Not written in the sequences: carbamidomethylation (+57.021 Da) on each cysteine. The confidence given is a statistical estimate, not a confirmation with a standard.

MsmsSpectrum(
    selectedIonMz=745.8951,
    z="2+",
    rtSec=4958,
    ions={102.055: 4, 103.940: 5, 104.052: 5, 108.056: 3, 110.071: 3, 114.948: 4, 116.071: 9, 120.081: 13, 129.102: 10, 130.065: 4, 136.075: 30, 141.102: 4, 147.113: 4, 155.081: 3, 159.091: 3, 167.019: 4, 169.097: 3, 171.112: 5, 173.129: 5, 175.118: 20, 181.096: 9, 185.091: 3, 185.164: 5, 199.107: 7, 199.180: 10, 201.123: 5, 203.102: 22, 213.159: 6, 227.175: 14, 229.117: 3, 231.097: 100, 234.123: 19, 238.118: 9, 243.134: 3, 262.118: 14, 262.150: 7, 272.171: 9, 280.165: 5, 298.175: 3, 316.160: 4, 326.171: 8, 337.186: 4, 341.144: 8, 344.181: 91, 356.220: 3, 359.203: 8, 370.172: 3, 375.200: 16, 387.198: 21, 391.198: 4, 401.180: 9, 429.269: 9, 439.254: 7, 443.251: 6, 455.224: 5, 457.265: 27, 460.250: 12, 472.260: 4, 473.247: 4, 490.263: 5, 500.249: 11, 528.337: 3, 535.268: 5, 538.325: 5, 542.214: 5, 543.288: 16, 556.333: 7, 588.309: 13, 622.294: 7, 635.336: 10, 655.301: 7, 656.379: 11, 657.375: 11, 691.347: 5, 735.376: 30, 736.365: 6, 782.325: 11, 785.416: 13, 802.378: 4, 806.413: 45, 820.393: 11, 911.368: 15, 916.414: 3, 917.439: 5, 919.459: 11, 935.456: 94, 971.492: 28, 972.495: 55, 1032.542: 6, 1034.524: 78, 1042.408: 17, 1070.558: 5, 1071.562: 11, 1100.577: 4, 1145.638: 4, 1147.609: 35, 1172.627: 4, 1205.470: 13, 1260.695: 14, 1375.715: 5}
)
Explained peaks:
116.071 y1+ +P
272.171 y2+ +R
359.203 y3+ +S
460.250 y4+ +T
588.309 y5+ +Q
735.376 y6+ +F
806.413 y7+ +A
935.456 y8+ +E
1034.524 y9+ +V
1147.609 y10+ +L
1260.695 y11+ +L
231.097 b2+ +TE
344.181 b3+ +L
457.265 b4+ +L
556.333 b5+ +V
1375.715 b12+
917.439 y8-H2O+
326.171 b3-H2O+
439.254 b4-H2O+
538.325 b5-H2O+
203.102 a2+
429.269 a4+
528.337 a5+
185.164 int. LV-CO
199.180 int. LL-CO
201.123 int. VE-CO
213.159 int. LV
227.175 int. LL
229.117 int. VE
243.134 int. EL
356.220 int. ELL
473.247 int. QTSR
102.055 imm(E)
120.081 imm(F)
Match: TELLVEAFQTSRP
ID confidence: very strong
Monoisotopic mass: 1489.7777 Da | Mass error: -1.3 ppm | Share of listed intensity explained: 55% | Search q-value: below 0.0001 | Neutral mass: 1489.776 Da | Order not shown by the fragments: T1-E2

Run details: Sample: Marchantia polymorpha. Sample conditions: run type: fraction series; material: thallus with rhizoids; pooled conditions: Tak-1, Tak-2, Mpfer-1, Mpmri-1; extract: strong cation exchange fractionation; fraction: SCX fraction 8. Proteolysis was carried out with trypsin. Data were collected with HCD fragmentation on Q Exactive Plus.